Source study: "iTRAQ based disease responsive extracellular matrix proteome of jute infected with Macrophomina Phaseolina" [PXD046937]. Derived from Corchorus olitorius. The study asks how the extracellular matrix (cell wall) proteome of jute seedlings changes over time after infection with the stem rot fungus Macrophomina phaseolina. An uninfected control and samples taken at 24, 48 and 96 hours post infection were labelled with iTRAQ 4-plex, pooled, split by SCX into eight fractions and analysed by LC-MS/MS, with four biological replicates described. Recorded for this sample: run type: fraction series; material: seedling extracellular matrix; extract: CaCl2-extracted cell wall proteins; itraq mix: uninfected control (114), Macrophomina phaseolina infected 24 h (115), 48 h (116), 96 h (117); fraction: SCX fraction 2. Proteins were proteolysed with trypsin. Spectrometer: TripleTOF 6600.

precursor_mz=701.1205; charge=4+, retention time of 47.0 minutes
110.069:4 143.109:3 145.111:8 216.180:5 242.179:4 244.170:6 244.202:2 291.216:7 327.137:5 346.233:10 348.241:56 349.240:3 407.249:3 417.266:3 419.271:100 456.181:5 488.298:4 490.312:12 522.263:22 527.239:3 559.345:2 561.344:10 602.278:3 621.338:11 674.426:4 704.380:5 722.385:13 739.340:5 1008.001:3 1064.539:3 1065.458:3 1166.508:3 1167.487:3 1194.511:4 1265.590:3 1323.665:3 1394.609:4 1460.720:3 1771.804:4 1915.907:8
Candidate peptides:
- [+144.1021]-VYDVTPFLEDHPGGDEVLLAAAGK[+144.1021] - 0.99
PTMs: an iTRAQ 4-plex tag on the N-terminus and an iTRAQ 4-plex tag on K24
Theoretical neutral mass: 2800.4527 Da
Error: +0.1 ppm
Share of listed intensity explained: 78%
Cleavages seen: 13 of 23
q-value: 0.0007
Protein's organism: Corchorus olitorius
Neutral mass: 2800.453 Da
Marked peaks: y(1) at 291.216, y(2) at 348.241, y(3) at 419.271, y(4) at 490.312, y(5) at 561.344, y(6) at 674.426, b(2) at 407.249, b(3) at 522.263, b(4) at 621.338, b(5) at 722.385, b(10) at 1323.665, b(11) at 1460.720, b(16) at 1915.907, b(18) 2+ at 1064.539, b(5)-H2O at 704.380, a(1) at 216.180, internal PFLEDH at 739.340, imm H at 110.069, intact tag at 145.111